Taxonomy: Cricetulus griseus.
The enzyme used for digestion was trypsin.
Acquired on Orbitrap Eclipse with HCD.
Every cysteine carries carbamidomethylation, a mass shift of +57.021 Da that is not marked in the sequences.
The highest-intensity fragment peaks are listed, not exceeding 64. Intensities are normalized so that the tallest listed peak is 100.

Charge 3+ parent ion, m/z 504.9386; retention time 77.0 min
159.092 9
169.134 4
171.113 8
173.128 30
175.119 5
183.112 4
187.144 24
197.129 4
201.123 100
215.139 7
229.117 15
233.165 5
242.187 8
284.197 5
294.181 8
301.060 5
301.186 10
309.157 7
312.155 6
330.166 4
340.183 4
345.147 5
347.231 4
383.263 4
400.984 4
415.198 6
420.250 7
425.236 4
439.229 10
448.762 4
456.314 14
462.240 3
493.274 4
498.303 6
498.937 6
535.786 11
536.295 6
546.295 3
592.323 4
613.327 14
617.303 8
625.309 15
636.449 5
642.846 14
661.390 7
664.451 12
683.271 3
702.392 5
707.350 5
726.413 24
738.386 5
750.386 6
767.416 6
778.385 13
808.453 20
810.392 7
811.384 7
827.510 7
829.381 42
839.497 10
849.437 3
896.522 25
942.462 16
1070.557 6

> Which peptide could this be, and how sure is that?
DLTIKLPDGHEFK (0.99)

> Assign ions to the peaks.
| m/z | ion |
|---|---|
| 294.18 | y2 |
| 617.30 | y5 |
| 309.16 | y5^2 |
| 829.38 | y7 |
| 415.20 | y7^2 |
| 942.46 | y8 |
| 1070.56 | y9 |
| 535.79 | y9^2 |
| 592.32 | y10^2 |
| 642.85 | y11^2 |
| 229.12 | b2 |
| 330.17 | b3 |
| 896.52 | b8 |
| 448.76 | b8^2 |
| 811.38 | y7-H2O |
| 312.16 | b3-H2O |
| 425.24 | b4-H2O |
| 201.12 | a2 |
| 498.94 | parent-H2O^3 |
| 187.14 | int(LT-CO) |
| 197.13 | int(LT-H2O) |
| 215.14 | int(LT) |
| 242.19 | int(IK) |
| 456.31 | int(LTIK) |

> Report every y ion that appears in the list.
y2, y5, y7, y8, y9, y10 and y11.

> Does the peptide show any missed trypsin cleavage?
Missed after K5; count 1.